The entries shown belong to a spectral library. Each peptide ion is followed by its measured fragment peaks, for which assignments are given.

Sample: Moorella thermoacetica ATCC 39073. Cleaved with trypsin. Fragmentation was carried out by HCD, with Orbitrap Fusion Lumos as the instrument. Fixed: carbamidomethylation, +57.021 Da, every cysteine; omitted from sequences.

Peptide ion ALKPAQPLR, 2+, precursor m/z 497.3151
-----
110.072 5
120.081 3
129.103 63
129.114 2 immonium R
130.086 3
136.076 8
147.113 5
157.134 8 a2
158.093 3 y1-NH3
167.082 2
171.151 2
175.119 13 y1
178.242 6
178.261 2
183.149 4 internal PL-CO
185.128 2 b2
185.165 2
186.123 2
196.060 2
197.129 2 b4-NH3^2
201.124 2
204.134 2
211.144 3 internal PL
226.119 2 internal QP
227.102 2
233.094 2
242.186 3 internal LK
249.160 3
251.150 2
261.155 2
288.202 3 y2
297.156 3 internal PAQ
298.176 2
341.207 5 y6^2
347.205 3
367.200 2
368.233 5 y3-NH3
383.202 2
384.209 7
385.257 4 y3
396.743 2 y7-NH3^2
405.253 12 y7^2
432.218 3
433.231 2
446.229 2
448.693 2
460.292 2
469.300 5
478.824 4
480.241 2
488.746 2
503.282 2
513.315 2 y4
569.280 3
584.352 5 y5
650.319 2
664.379 3 y6-NH3
681.405 100 y6
681.544 2
699.386 2
716.415 2
781.385 2
794.356 4
809.502 8 y7
-----
Assignment confidence: firm, 99%

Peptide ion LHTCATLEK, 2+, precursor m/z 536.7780
-----
110.072 79 immonium H
120.081 9
129.103 51 y1-H2O
130.087 35 y1-NH3
147.113 58 y1
156.077 8
166.062 32
175.119 14
178.134 11
178.247 10
218.150 13
223.156 29 a2
233.165 15
234.124 30
239.115 10 internal HT
240.134 14
251.151 100 b2
252.109 7
257.161 14
258.144 61 y2-H2O
261.092 8
261.160 15
262.089 11
266.162 9
275.172 17
276.152 27 y2
284.172 12
299.062 16
318.181 8
319.185 16
333.123 11 internal TCA
337.177 6
352.201 9 b3
365.218 7
366.224 24
387.208 10
389.242 13 y3
390.152 8
416.160 14
423.224 18
434.172 9 internal TCAT
471.229 45 y8-H2O^2
472.292 8
480.234 42 y8^2
490.289 10 y4
519.244 12
527.770 15 p-H2O^2
528.285 6
529.247 7
543.323 13 y5-H2O
553.221 6
561.326 10 y5
658.289 6
666.303 23 b6-H2O
673.339 6
684.313 12 b6
721.356 22 y6
779.393 10 b7-H2O
795.347 8
804.395 10 y7-H2O
813.354 6
822.404 80 y7
857.502 8
908.430 6 b8-H2O
-----
Assignment confidence: firm, 99%

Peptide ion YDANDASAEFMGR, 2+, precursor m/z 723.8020
-----
110.072 44
120.081 7 immonium F
129.102 8
136.076 39 immonium Y
169.134 10
173.129 28
175.119 16 y1
178.252 15
186.088 7
187.071 5
193.109 14
197.128 6
201.123 8
204.134 8
217.137 7
232.140 10 y2
233.093 10
233.164 9
241.112 7
242.150 5
251.103 15 a2
261.160 9
269.107 32
279.098 32 b2
283.137 7
301.114 10 internal DAN
350.135 7 b3
356.194 9
363.181 6 y3
364.180 10
373.219 8
382.191 56
390.203 10
460.254 11
510.250 17 y4
560.285 5
573.335 8
601.311 48
612.344 8
639.295 16 y5
652.380 16
695.423 10
699.373 5
710.329 24 y6
720.409 17
797.362 55 y7
819.475 8
828.424 8
836.416 6
868.399 41 y8
876.500 12
933.515 100
983.427 30 y9
991.492 9
992.476 7
1062.516 6
1064.557 76
1097.471 26 y10
1118.553 11
1168.508 23 y11
1176.570 5
1177.573 5
1201.620 14
1283.540 10 y12
-----
Assignment confidence: firm, 99%

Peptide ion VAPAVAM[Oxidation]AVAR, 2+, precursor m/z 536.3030
-----
131.118 1
136.076 2
141.102 3
143.118 3 a2
157.097 7
167.082 1
169.097 5
171.113 6 b2
175.119 2 y1
182.081 3
185.092 10
225.124 1
231.113 1
233.129 1
240.134 1
242.150 1
244.166 1
258.145 4
268.166 2 b3
277.119 2
279.134 100
299.061 2
320.161 2
348.156 9
366.166 27
416.262 2 y4
419.194 1
419.252 1 y9-CH4SO^2
451.250 9 y9^2
470.746 1
518.266 3
545.306 1
563.298 2 y5
570.336 3 y6-CH4SO
634.335 5 y6
644.375 1
669.405 3 y7-CH4SO
733.404 4 y7
740.442 2 y8-CH4SO
804.442 3 y8
830.437 7
837.493 2 y9-CH4SO
888.484 1
901.494 2 y9
941.474 1
-----
Assignment confidence: firm, 99%

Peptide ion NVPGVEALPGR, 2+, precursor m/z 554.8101
-----
127.087 5 internal PG-CO
129.103 8
130.087 7
141.103 5
143.118 73
147.113 10
155.082 20 internal PG
169.097 5
171.113 13
173.092 3
175.119 3 y1
186.124 49 a2
187.144 47
209.104 4
214.119 8 b2
215.140 12
226.156 4
237.135 3
254.150 22 internal VPG
258.145 6
272.161 7
276.156 4
286.176 4
310.148 3
312.166 4 y3-NH3
329.193 19 y3
337.190 2
339.241 5
353.193 4
377.204 10
381.188 6
383.193 10 internal PGVE
439.249 3 y9-H2O^2
442.278 11 y4
448.254 93 y9^2
452.263 2
454.230 6 internal PGVEA
480.257 5
506.248 3
513.315 25 y5
517.744 20
539.323 3
567.318 8 internal PGVEAL
595.321 3
603.786 9
609.299 4
624.348 3 y6-H2O
630.299 8
639.305 31
642.358 37 y6
669.311 8
695.847 7
741.430 14 y7
746.372 10
780.322 3
798.318 4
798.471 32
799.350 3
895.501 100 y9
897.421 21
901.403 4
984.447 3
1034.482 13
1105.516 6
-----
Assignment confidence: firm, 99%